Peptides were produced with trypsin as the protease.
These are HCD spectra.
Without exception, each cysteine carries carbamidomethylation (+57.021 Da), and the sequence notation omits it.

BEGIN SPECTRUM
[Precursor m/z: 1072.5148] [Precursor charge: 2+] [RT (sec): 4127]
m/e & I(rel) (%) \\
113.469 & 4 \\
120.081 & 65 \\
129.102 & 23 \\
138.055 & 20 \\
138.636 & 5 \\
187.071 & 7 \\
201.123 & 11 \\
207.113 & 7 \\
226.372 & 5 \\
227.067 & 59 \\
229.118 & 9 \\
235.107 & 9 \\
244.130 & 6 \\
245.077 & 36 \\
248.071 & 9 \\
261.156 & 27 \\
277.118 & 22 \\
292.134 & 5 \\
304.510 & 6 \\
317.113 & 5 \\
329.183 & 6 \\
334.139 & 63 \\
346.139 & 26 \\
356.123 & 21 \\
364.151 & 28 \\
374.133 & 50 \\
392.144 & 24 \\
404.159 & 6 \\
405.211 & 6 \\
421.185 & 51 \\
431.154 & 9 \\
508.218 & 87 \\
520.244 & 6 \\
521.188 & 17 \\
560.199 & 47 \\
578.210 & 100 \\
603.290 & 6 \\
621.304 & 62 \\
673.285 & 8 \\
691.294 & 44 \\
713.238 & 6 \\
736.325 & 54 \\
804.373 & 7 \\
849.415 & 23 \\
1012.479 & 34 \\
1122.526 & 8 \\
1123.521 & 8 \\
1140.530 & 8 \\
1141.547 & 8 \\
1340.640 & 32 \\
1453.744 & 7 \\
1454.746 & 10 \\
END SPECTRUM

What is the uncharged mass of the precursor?
2143.015 Da, calculated as (m/z − 1.00728) × 2.

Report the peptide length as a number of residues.
Its length is 18 residues.

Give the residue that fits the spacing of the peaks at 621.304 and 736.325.
Gap of 115.021 observed, consistent with residue mass 115.027 for aspartate (D).

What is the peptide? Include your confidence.
(ac)-DSFEGLLSLQYLDLSCNK (confidence 99%)

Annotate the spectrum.
261.16 (y2), 421.19 (y3), 508.22 (y4), 621.30 (y5), 736.33 (y6), 849.42 (y7), 1012.48 (y8), 1140.53 (y9), 1340.64 (y11), 1453.74 (y12), 245.08 (b2), 392.14 (b3), 521.19 (b4), 578.21 (b5), 691.29 (b6), 804.37 (b7), 129.10 (y1-H2O), 244.13 (y2-NH3), 404.16 (y3-NH3), 603.29 (y5-H2O), 1122.53 (y9-H2O), 1123.52 (y9-NH3), 227.07 (b2-H2O), 374.13 (b3-H2O), 560.20 (b5-H2O), 673.29 (b6-H2O), 364.15 (a3), 187.07 (internal EG), 201.12 (internal LS), 207.11 (internal SF-CO), 229.12 (internal LD), 235.11 (internal SF), 248.07 (internal SC), 277.12 (internal FE), 329.18 (internal SLQ), 334.14 (internal FEG), 405.21 (internal LQY), 520.24 (internal QYLD), 120.08 (immonium F), 1454.75 (y12 iso1)

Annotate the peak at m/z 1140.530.
m/z 1140.530 is due to y9, that is, the last 9 residues (QYLDLSCNK), charge 1+.

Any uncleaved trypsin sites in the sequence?
No site was missed.